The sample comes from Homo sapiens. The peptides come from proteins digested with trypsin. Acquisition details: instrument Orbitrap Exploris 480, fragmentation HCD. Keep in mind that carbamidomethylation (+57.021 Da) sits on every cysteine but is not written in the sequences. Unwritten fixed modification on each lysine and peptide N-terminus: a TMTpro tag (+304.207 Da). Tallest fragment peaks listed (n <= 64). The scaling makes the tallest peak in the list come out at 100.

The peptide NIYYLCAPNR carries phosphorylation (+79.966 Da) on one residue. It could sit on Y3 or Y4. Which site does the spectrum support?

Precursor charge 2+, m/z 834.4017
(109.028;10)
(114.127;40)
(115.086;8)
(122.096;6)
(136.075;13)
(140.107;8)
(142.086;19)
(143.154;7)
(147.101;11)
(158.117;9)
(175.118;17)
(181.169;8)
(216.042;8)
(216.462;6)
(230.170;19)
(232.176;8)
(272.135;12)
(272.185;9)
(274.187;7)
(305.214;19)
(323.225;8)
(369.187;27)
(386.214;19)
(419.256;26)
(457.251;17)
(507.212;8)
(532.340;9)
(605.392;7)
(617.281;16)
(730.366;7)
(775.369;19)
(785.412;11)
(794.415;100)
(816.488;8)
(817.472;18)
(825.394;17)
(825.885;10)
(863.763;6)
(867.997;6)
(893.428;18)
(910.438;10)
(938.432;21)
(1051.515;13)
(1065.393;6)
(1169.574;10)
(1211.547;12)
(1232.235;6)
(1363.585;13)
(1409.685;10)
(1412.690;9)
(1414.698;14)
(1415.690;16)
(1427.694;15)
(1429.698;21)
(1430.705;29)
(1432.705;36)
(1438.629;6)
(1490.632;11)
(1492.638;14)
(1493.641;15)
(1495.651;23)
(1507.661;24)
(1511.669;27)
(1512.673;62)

The ion evidence from b3 at 775.369 and y7 at 893.428 matches a modified Y3 and not a modification on Y4. The modified residue is Y3: NIY[Phospho]YLCAPNR.

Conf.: 99%
Assignments: 175.118 y1 | 386.214 y3 | 457.251 y4 | 617.281 y5 | 730.366 y6 | 893.428 y7 | 419.256 b1 | 532.340 b2 | 775.369 b3 | 938.432 b4 | 1051.515 b5 | 1211.547 b6 | 272.135 y2-NH3 | 369.187 y3-NH3 | 910.438 a4 | 785.412 prec-H3PO4++ | 825.394 prec-H2O++ | 825.885 prec-NH3++ | 136.075 imm. Y | 216.042 imm. Y(ph) | 305.214 whole tag